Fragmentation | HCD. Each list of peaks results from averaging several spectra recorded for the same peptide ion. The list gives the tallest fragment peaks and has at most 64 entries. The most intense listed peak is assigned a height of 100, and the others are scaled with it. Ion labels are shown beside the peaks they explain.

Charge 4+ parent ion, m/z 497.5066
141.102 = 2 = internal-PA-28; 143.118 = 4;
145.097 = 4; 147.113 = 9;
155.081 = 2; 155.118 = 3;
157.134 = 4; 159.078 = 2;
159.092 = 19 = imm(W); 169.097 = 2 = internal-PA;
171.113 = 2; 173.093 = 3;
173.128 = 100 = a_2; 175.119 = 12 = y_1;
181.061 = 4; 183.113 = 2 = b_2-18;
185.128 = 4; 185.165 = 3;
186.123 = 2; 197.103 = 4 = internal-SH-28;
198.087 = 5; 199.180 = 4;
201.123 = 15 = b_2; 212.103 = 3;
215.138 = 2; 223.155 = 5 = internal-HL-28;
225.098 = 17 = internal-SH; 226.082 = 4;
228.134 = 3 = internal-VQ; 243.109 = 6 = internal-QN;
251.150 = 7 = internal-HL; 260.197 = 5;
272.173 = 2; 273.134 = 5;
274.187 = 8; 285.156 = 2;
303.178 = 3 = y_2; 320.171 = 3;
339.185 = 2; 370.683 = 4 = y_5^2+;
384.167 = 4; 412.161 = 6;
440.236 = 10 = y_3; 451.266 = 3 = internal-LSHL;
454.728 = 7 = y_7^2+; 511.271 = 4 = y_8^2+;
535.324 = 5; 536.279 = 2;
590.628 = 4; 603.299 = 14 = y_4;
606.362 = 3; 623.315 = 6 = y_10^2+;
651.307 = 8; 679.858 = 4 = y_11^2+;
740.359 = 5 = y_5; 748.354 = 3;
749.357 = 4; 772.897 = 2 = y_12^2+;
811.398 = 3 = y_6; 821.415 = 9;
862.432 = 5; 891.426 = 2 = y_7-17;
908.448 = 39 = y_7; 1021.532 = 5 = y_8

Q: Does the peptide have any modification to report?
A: None to report.

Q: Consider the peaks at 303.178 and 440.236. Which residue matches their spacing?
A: The gap is 137.058, which matches histidine (H), residue mass 137.059.

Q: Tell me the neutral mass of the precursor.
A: The calculation (m/z − 1.00728) × 4 returns 1985.997 Da.

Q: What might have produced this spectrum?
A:
1. TVQNWLSHLPAHYHQR: 99%

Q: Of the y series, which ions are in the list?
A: y1, y2, y3, y4, y5, y6, y7, y8, y10, y11 and y12.